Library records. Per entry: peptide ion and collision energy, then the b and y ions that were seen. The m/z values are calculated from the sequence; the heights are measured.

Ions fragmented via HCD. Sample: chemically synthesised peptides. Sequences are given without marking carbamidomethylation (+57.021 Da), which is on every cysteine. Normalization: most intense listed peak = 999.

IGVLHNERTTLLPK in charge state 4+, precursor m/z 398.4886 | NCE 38
147.113 424 y1
171.113 38 b2
244.166 999 y2
270.181 46 b3
357.250 121 y3
403.563 68 y10 3+
414.769 5 y7 2+
441.258 16 y11 3+
460.259 25 b8 2+
470.334 5 y4
510.783 16 b9 2+
536.311 37 y9 2+
561.307 105 b10 2+
604.841 59 y10 2+
617.849 13 b11 2+
661.383 22 y11 2+
763.410 5 b7
919.511 8 b8
957.573 9 y8
1020.559 5 b9
1071.616 42 y9
1121.606 48 b10

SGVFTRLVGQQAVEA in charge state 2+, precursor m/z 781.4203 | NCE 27
145.061 7 b2
219.098 175 y2
244.129 105 b3
318.166 120 y3
381.219 6 b7 2+
389.203 38 y4
391.198 24 b4
430.753 11 b8 2+
459.264 4 b9 2+
492.245 15 b5
517.262 65 y5
523.293 87 b10 2+
587.322 638 b11 2+
622.841 999 b12 2+
645.320 13 y6
648.346 68 b6
672.375 102 b13 2+
702.342 32 y7
736.896 29 b14 2+
761.430 118 b7
801.410 12 y8
860.499 590 b8
917.520 81 b9
1045.579 219 b10
1070.595 15 y10
1171.643 17 y11
1173.637 124 b11
1244.675 239 b12
1318.711 18 y12
1343.743 209 b13

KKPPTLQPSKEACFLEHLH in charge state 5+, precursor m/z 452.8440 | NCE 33
129.102 627 b2 2+
136.078 51 y3 3+
156.077 999 y1
203.614 96 y3 2+
226.155 37 b4 2+
257.197 48 b2
268.135 18 y4 2+
269.161 353 y2
276.679 12 b5 2+
324.677 52 y5 2+
333.221 114 b6 2+
354.250 27 b3
369.229 7 b10 3+
397.250 55 b7 2+
398.211 64 y6 2+
406.220 233 y3
428.545 7 y10 3+
435.922 22 b12 3+
451.303 6 b4
457.556 23 y11 3+
478.226 59 y7 2+
489.906 198 y12 3+
513.745 28 y8 2+
535.262 300 y4
552.350 20 b5
553.340 10 b10 2+
578.266 22 y9 2+
642.314 55 y10 2+
648.346 161 y5
653.380 8 b12 2+
665.434 40 b6
685.830 71 y11 2+
733.395 20 b13 2+
734.356 71 y12 2+
793.493 14 b7
795.415 82 y6
806.929 9 b14 2+
955.445 27 y7
1026.483 24 y8
1155.525 20 y9

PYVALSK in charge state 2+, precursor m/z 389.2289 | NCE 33
147.113 421 y1
234.145 999 y2
261.123 721 b2
347.229 497 y3
360.192 308 b3
418.266 703 y4
431.229 276 b4
517.334 692 y5
544.313 33 b5
680.398 657 y6

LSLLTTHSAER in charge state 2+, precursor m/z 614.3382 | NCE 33
175.119 999 y1
201.123 348 b2
304.162 181 y2
314.207 348 b3
350.672 39 y6 2+
375.199 45 y3
401.196 104 y7 2+
427.292 62 b4
457.738 141 y8 2+
462.231 168 y4
514.280 161 y9 2+
557.796 217 y10 2+
599.290 206 y5
700.337 282 y6
801.385 659 y7
914.469 353 y8
924.515 155 b9
1027.553 69 y9
1053.557 325 b10
1114.585 115 y10

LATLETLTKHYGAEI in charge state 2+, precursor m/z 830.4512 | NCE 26
185.128 108 b2
286.176 331 b3
399.260 82 b4
528.303 106 b5
552.266 138 y5
554.822 58 b10 2+
629.350 62 b6
631.325 77 y11 2+
636.353 197 b11 2+
664.864 86 b12 2+
687.867 130 y12 2+
689.325 186 y6
700.383 302 b13 2+
738.391 479 y13 2+
764.904 999 b14 2+
773.909 373 y14 2+
817.420 143 y7
918.468 314 y8
1031.552 185 y9
1132.600 326 y10
1261.642 295 y11
1271.699 63 b11
1374.726 65 y12

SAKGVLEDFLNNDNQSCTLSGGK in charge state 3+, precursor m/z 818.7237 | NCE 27
131.081 38 y3 2+
147.113 75 y1
159.076 34 b2
204.134 137 y2
261.156 585 y3
287.171 47 b3
343.198 13 b7 2+
344.193 59 b4
348.188 897 y4
361.679 18 y7 2+
400.711 109 b8 2+
405.195 14 y8 2+
443.261 333 b5
461.272 220 y5
469.224 50 y9 2+
474.245 84 b9 2+
526.245 50 y10 2+
530.787 35 b10 2+
556.345 266 b6
562.320 273 y6
583.759 22 y11 2+
587.809 46 b11 2+
640.780 85 y12 2+
644.830 71 b12 2+
685.388 190 b7
697.802 117 y13 2+
702.344 83 b13 2+
722.350 427 y7
754.344 84 y14 2+
759.365 70 b14 2+
800.415 561 b8
809.382 999 y8
823.394 140 b15 2+
827.878 28 y15 2+
866.910 25 b16 2+
937.441 269 y9
947.483 565 b9
1051.484 310 y10
1060.567 280 b10
1148.547 32 y21 2+
1166.511 240 y11
1174.610 119 b11
1280.554 200 y12
1288.653 40 b12
1394.596 192 y13
1403.680 46 b13
1517.723 34 b14

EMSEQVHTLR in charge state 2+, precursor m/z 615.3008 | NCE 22
175.119 201 y1
261.090 270 b2
288.203 195 y2
348.122 103 b3
377.222 63 y6 2+
389.251 523 y3
441.743 108 y7 2+
485.259 999 y8 2+
526.310 946 y4
550.779 415 y9 2+
605.224 125 b5
625.378 403 y5
704.292 136 b6
753.437 378 y6
841.351 256 b7
882.479 158 y7
942.399 82 b8
969.511 925 y8
1055.483 157 b9

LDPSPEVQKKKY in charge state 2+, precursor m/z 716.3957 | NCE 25
229.118 24 b2
310.176 39 y2
413.203 14 b4
438.271 11 y3
510.298 55 y8 2+
553.814 12 y9 2+
602.340 999 y10 2+
625.859 88 b11 2+
639.298 9 b6
659.854 43 y11 2+
793.493 12 y6
1019.588 88 y8
1106.620 10 y9
1122.615 19 b10
1203.673 43 y10

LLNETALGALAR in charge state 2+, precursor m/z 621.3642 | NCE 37
175.119 310 y1
227.175 412 b2
246.156 58 y2
341.218 155 b3
359.240 88 y3
430.277 63 y4
470.261 72 b4
487.299 750 y5
600.383 599 y6
671.420 640 y7
772.468 859 y8
883.488 91 b9
901.510 372 y9
1015.553 999 y10
1128.637 74 y11

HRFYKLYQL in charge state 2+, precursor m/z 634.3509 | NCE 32
260.160 474 y2
423.243 626 b6 2+
504.774 622 b7 2+
568.804 653 b8 2+
604.299 497 b4
732.394 999 b5
845.478 743 b6
1008.541 822 b7